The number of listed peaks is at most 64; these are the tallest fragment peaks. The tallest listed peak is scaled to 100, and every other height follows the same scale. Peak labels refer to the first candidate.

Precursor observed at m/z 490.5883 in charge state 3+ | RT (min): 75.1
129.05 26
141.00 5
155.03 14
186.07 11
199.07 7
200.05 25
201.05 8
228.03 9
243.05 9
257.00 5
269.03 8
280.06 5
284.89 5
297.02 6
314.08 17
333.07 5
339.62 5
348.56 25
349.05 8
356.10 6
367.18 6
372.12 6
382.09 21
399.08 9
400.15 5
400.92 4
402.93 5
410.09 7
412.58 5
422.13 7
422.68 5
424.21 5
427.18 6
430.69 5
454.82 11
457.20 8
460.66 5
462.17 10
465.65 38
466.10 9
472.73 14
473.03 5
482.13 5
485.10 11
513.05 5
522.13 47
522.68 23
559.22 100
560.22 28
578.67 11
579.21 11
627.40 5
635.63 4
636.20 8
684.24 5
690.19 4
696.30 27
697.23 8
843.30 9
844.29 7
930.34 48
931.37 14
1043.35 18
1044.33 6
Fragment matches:
333.07	y3
462.17	y4
559.22	y5
280.06	y5++
696.30	y6
843.30	y7
422.13	y7++
930.34	y8
465.65	y8++
1043.35	y9
522.13	y9++
579.21	y10++
129.05	b2
200.05	b3
314.08	b4
427.18	b5
297.02	b4-NH3
410.09	b5-NH3
348.56	y9+++ or y6++
560.22	y5 isotope
697.23	y6 isotope
931.37	y8 isotope
1044.33	y9 isotope
Hits:
  AGANLISFHPEASR (70%)
  AGANIISFHPEASR (30%)
Observed mass: 1468.743 Da

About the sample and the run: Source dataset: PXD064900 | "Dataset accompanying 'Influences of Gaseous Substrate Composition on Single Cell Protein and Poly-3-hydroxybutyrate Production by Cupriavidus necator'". Derived from Cupriavidus necator H16. Experimental condition: strain: H16 (ATCC 17699); material: cell pellet; medium: defined minimal medium DSM 55 modified. Protease used: trypsin. MS/MS acquired on Orbitrap Fusion Lumos. Fragments were measured at unit resolution, so match them within 0.5 m/z.